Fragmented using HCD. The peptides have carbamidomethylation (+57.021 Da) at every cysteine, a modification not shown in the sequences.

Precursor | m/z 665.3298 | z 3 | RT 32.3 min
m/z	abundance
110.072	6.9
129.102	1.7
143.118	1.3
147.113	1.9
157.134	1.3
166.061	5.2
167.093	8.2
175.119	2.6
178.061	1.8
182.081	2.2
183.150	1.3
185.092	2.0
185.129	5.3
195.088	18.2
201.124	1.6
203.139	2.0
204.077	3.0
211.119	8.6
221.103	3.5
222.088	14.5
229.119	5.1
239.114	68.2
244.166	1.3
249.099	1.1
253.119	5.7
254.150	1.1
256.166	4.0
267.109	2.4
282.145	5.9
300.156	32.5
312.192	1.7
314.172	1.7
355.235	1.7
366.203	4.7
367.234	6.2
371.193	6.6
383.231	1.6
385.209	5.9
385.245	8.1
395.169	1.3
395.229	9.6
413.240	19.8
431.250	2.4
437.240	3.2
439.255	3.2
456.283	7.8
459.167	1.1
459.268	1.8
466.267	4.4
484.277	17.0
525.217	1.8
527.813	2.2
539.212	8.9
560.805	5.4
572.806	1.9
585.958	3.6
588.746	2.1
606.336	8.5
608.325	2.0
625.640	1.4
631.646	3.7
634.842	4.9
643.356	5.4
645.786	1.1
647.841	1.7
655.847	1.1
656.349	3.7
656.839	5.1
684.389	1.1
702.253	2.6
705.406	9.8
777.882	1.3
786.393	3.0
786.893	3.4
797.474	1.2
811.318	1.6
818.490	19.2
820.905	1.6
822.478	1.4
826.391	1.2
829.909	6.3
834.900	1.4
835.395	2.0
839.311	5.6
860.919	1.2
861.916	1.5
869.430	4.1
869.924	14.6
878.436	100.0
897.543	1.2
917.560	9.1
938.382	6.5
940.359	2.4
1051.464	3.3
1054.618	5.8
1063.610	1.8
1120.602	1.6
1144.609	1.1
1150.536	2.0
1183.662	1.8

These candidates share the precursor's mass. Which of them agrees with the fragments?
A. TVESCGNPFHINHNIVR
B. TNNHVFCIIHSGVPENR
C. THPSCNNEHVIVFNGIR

Chosen: C (THPSCNNEHVIVFNGIR).

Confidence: 0.99
Peak annotations:
175.12,y1
459.27,y4
606.34,y5
705.41,y6
818.49,y7
917.56,y8
1054.62,y9
527.81,y9^2+
1183.66,y10
786.39,y13^2+
829.91,y14^2+
878.44,y15^2+
585.96,y15^3+
631.65,y16^3+
239.11,b2
811.32,b7
940.36,b8
539.21,b9^2+
588.75,b10^2+
777.88,y13-NH3^2+
820.91,y14-H2O^2+
869.43,y15-H2O^2+
869.92,y15-NH3^2+
221.10,b2-H2O
211.12,a2
185.09,internal PS
249.10,internal EH-H2O
267.11,internal EH
459.17,internal PSCN
702.25,internal PSCNNE
110.07,immonium H
786.89,y13^2+ M+1